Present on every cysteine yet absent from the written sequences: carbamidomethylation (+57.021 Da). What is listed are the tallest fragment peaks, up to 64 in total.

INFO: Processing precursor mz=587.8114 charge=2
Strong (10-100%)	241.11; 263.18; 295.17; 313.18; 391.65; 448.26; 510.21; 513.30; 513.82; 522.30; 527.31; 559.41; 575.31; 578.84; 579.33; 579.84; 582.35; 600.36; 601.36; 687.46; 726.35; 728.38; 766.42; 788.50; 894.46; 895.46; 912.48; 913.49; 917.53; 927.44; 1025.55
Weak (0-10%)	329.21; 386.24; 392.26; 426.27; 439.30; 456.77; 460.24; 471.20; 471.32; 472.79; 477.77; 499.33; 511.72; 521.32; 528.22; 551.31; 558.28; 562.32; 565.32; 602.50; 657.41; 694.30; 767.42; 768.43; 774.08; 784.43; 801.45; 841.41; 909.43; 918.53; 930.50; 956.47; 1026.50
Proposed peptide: KEQLTPSQIM (0.99)
Theoretical neutral mass: 1173.6064 Da
Intensity explained: 55%
From protein: Transcription factor A, mitochondrial (TFAM, Q00059)
Species: Homo sapiens
Neutral mass: 1173.608 Da
Specificity: one end was not made by the enzyme
Labelled peaks:
b2-NH3: 241.11
y2: 263.18
b3: 386.24
y4-H2O: 460.24
a4: 471.32
b4: 499.33
y5-NH3: 558.28
y5: 575.31
precursor-H2O^2+: 578.84
b5-H2O: 582.35
b5: 600.36
b5 M+1: 601.36
b7-H2O: 766.42
b7: 784.43
b8-H2O: 894.46
b8-NH3: 895.46
b8: 912.48
b8 M+1: 913.49
y8: 917.53
b9: 1025.55
b9 M+1: 1026.50

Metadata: The sample analysed here came from Homo sapiens. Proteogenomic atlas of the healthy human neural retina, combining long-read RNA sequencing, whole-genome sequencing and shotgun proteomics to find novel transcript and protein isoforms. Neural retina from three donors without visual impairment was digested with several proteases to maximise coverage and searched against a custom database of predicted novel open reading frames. Experimental condition: material: neural retina; clinical group: healthy (no visual impairment). Proteolysis: chymotrypsin. Acquired on timsTOF Pro 2. MS2 resolution: low (0.5 m/z tolerance).